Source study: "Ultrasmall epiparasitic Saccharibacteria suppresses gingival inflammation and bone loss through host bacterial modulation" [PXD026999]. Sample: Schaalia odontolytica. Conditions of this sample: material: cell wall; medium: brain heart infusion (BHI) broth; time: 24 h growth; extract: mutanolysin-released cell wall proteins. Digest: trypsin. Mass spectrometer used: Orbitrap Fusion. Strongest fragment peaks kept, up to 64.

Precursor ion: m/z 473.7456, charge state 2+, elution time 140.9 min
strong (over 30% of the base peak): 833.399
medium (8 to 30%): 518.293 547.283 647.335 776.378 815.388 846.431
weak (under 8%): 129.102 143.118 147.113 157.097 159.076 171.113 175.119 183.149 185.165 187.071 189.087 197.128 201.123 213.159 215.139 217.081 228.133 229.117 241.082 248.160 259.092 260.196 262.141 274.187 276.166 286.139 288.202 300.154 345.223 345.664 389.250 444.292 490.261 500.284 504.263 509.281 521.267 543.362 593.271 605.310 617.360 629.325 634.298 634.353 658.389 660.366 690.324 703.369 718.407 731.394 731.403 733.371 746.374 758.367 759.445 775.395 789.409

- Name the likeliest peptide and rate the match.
  LGEEEITR
Posterior probability: 0.99

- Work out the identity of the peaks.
  y1 175.119
y2 276.166
y3 389.250
y4 518.293
y5 647.335
y6 776.378
y7 833.399
b2 171.113
b3 300.154
y4-H2O 500.284
y5-H2O 629.325
y6-H2O 758.367
y7-H2O 815.388
a2 143.118
int(GE-CO) 159.076
int(GE) 187.071
int(IT-H2O) 197.128
int(IT) 215.139
int(EE-H2O) 241.082
int(EE) 259.092

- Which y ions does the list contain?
  y1, y2, y3, y4, y5, y6 and y7.

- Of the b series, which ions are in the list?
  b2 and b3.

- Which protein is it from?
  DNA-directed RNA polymerase subunit beta (rpoB, A0A6N2SE57), residues 748 to 755.

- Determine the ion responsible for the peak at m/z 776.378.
  The m/z 776.378 peak is y6, meaning the last 6 residues (EEEITR), charge 1+.